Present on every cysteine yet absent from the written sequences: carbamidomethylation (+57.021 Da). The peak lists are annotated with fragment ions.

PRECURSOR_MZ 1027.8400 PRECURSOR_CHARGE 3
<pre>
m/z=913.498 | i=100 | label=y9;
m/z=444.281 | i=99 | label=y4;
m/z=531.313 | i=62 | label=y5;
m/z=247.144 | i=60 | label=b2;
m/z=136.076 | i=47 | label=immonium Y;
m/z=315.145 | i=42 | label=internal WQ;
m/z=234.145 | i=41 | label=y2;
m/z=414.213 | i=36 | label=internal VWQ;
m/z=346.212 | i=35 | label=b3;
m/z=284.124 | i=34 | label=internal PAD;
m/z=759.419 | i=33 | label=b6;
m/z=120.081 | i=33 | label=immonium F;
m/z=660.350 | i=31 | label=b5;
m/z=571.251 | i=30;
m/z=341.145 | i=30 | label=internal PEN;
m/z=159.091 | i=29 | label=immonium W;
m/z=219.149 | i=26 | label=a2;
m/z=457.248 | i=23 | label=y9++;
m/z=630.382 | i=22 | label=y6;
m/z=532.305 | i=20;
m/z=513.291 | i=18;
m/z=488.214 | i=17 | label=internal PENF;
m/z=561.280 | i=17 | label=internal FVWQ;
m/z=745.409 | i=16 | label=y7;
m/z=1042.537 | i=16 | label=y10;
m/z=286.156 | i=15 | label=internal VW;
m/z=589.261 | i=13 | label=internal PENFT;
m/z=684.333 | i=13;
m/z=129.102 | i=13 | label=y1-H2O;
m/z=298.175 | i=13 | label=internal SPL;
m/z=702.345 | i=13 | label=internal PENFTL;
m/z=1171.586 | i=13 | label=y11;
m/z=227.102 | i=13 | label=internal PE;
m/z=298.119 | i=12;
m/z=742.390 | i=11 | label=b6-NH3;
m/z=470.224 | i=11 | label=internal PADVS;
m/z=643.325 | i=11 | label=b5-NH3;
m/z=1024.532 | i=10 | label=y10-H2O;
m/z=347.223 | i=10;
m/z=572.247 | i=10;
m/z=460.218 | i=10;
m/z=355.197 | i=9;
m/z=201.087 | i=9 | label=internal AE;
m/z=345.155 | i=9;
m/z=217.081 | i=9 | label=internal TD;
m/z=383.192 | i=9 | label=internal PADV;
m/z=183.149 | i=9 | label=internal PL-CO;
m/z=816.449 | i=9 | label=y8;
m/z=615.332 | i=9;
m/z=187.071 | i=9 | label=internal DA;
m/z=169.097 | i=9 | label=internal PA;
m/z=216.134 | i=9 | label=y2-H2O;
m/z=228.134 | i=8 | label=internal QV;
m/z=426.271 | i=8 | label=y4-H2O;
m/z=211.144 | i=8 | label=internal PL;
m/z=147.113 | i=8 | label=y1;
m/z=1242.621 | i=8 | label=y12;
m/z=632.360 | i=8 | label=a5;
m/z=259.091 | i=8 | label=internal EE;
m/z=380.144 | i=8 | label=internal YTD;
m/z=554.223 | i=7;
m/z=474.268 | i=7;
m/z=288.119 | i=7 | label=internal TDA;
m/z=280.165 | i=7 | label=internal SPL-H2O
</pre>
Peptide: VFVWQVPENFTLYTDAEEPADVSPLSK
Est. probability: 0.99
Error: -1.2 ppm | Intensity explained: 87% | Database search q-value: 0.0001 | Source protein: Coronin (crn, Q7RXM4) | Position in protein: 106-132 | Protein's organism: Neurospora crassa

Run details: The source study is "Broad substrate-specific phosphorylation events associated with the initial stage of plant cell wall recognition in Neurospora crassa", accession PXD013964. The sample analysed here came from Neurospora crassa. Enzyme used for proteolysis: trypsin. Data acquired on Q Exactive.